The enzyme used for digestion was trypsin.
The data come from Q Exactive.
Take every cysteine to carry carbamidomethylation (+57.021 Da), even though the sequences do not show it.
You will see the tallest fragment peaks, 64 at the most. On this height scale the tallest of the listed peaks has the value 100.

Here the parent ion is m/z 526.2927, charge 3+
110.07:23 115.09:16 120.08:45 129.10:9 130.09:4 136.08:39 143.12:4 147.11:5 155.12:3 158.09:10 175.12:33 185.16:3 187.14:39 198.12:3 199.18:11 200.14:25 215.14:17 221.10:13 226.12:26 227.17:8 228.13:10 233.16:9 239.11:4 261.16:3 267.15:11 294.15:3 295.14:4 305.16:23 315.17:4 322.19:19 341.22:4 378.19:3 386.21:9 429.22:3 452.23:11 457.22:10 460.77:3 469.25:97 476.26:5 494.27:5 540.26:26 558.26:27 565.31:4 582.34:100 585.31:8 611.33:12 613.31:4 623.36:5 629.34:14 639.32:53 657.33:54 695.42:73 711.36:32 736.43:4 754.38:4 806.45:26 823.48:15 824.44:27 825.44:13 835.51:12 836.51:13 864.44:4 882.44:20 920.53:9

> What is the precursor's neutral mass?
The neutral mass is 1575.856 Da, from (m/z − 1.00728) × 3.

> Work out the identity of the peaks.
175.12 -> y(1), 322.19 -> y(2), 469.25 -> y(3), 582.34 -> y(4), 695.42 -> y(5), 823.48 -> y(6), 920.53 -> y(7), 460.77 -> y(7)++, 457.22 -> b(4), 558.26 -> b(5), 657.33 -> b(6), 754.38 -> b(7), 882.44 -> b(8), 158.09 -> y(1)-NH3, 305.16 -> y(2)-NH3, 452.23 -> y(3)-NH3, 565.31 -> y(4)-NH3, 806.45 -> y(6)-NH3, 540.26 -> b(5)-H2O, 639.32 -> b(6)-H2O, 864.44 -> b(8)-H2O, 429.22 -> a(4), 629.34 -> a(6), 198.12 -> PQ-CO internal, 199.18 -> LI-CO internal, 221.10 -> HT-H2O internal, 226.12 -> PQ internal, 227.17 -> LI internal, 233.16 -> IF-CO internal, 239.11 -> HT internal, 261.16 -> IF internal, 267.15 -> FF-CO internal, 294.15 -> GVH internal, 295.14 -> FF internal, 110.07 -> imm H, 120.08 -> imm F, 136.08 -> imm Y

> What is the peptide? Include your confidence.
1) YGVHTVPQLIFFR, 0.99

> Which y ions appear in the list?
y1, y2, y3, y4, y5, y6 and y7.

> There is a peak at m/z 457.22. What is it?
m/z 457.22 represents b(4), namely the first 4 residues (YGVH), charge 1+.

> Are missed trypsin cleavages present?
None.